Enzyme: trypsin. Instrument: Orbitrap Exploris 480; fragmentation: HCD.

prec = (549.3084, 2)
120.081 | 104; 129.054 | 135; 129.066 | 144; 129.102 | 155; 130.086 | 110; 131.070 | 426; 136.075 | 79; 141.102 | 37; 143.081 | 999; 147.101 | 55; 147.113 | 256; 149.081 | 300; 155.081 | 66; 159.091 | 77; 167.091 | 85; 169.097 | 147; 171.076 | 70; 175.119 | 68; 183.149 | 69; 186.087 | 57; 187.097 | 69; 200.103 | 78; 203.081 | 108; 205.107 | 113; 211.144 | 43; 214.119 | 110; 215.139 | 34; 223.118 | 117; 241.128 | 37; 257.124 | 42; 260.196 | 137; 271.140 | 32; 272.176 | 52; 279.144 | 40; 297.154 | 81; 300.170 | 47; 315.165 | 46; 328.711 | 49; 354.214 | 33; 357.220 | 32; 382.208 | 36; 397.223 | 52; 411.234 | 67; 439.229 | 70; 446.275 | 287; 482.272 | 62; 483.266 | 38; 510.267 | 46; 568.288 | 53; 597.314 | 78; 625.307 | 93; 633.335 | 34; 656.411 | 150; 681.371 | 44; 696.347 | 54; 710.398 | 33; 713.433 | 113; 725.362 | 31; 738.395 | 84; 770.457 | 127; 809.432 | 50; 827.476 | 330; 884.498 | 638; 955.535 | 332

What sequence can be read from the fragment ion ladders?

The precursor ion (m/z 549.3084, charge 2+) has a neutral mass of 1096.602 Da.

Series: y; read from: C-terminus; start: water plus a proton (19.018):
y1 147.113: +128.095 = K
y2 260.196: +113.083 = L/I
y3 446.275: +186.079 = W
y5 656.411: +210.136 = a gap (could be L/I + P, in either order)
y6 713.433: +57.022 = G
y7 770.457: +57.024 = G
y8 827.476: +57.019 = G
y9 884.498: +57.022 = G
y10 955.535: +71.037 = A
Delta (MH+ - last y): 142.07 = a gap consistent with A + A

b ions: N-terminus first, starting mass one proton (1.007):
b2 143.081: +142.074 = a gap consistent with A + A
b3 214.119: +71.038 = A
b4 271.140: +57.021 = G

Reading, N- to C-terminus: (142.074 Da)AGGGG(210.136 Da)WLK (unresolved stretches are given as masses). Any L could be I.

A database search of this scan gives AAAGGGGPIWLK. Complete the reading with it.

- AA: calculated 142.074, observed 142.074
- PI: calculated 210.137, observed 210.136
Whole peptide: calculated 1096.603 Da, measured 1096.602.

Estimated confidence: 0.99
Peak assignments: y1 +K 147.113 | y2 +L 260.196 | y3 +W 446.275 | y5 +PI 656.411 | y6 +G 713.433 | y6++ 357.220 | y7 +G 770.457 | y8 +G 827.476 | y9 +G 884.498 | y10 +A 955.535 | b2 +AA 143.081 | b3 +A 214.119 | b4 +G 271.140 | y1-H2O 129.102 | y1-NH3 130.086 | AG internal 129.066 | GP internal 155.081 | PI-CO internal 183.149 | AGG internal 186.087 | AAG internal 200.103 | PI internal 211.144 | AAGG internal 257.124 | IW-CO internal 272.176 | IW internal 300.170 | PIW internal 397.223 | imm. W 159.091